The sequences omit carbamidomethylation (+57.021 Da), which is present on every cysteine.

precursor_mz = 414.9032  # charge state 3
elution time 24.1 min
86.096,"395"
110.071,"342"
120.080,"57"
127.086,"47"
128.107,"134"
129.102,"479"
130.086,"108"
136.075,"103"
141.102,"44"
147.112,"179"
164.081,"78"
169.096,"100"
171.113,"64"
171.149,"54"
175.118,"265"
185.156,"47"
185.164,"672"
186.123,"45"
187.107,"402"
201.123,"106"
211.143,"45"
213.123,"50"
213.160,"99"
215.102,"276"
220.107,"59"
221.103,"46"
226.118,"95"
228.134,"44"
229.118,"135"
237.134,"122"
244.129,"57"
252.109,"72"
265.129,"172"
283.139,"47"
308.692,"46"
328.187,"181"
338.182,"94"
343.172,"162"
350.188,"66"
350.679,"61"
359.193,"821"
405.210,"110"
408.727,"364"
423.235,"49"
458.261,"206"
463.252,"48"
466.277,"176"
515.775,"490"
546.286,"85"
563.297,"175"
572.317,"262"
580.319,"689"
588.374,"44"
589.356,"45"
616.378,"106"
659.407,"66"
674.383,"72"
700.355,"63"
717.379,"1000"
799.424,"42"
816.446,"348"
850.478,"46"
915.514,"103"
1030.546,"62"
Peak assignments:
mz,ion
86.096,immonium L/I
110.071,immonium H
136.075,immonium Y
175.118,y(1)
185.164,a(2)
187.107,int(DV-CO)
201.123,int(LD-CO)
213.160,b(2)
215.102,int(DV)
229.118,int(LD)
237.134,int(VH)
252.109,int(HN)
328.187,b(3)
338.182,y(2)
350.679,y(5)-NH3^2+
359.193,y(5)^2+
408.727,y(6)^2+
458.261,y(7)^2+
466.277,y(3)
515.775,y(8)^2+
563.297,y(4)-NH3
572.317,y(9)^2+
580.319,y(4)
700.355,y(5)-NH3
717.379,y(5)
799.424,y(6)-NH3
816.446,y(6)
915.514,y(7)
1030.546,y(8)
Rank 1: VLDVVHNKYR
Confidence: confident
Modified residues: none
Precursor error: -0.2 ppm
Share of listed intensity explained: 73%
Backbone bonds with an ion: 9 of 9
Measured neutral mass: 1241.688 Da
Order taken from the database: none

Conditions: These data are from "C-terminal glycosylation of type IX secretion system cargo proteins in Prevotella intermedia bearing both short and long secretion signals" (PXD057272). The sample derives from Prevotella intermedia ATCC 25611 = DSM 20706. Sample details: strain: ATCC 25611; medium: brain-heart infusion and tryptic soy broth with hemin, vitamin K and cysteine; time: 24 h growth. Enzyme used for proteolysis: trypsin. Data acquired on Orbitrap Fusion Lumos.